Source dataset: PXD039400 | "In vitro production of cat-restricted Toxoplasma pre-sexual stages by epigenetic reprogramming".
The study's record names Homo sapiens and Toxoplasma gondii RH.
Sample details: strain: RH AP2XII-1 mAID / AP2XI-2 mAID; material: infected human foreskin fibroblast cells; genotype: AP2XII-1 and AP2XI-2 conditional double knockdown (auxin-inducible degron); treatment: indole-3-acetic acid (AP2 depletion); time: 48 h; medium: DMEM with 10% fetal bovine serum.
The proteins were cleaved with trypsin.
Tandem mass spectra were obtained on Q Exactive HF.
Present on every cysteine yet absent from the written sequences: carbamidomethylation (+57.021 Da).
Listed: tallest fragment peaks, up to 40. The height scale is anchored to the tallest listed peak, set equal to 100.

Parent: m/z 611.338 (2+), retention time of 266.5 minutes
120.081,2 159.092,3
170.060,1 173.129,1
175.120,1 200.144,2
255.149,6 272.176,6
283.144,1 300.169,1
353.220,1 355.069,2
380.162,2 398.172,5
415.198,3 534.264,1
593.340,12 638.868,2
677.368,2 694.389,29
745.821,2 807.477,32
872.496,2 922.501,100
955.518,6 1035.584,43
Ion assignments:
mz,ion
175.12,y1
593.34,y5
694.39,y6
807.48,y7
922.50,y8
1035.58,y9
300.17,b2
415.20,b3
677.37,y6-NH3
272.18,a2
120.08,F immonium
159.09,W immonium
Suggested sequence: WLDITGFLTR
Probability correct: 0.99
Explained intensity: 87%; Taxon: Toxoplasma gondii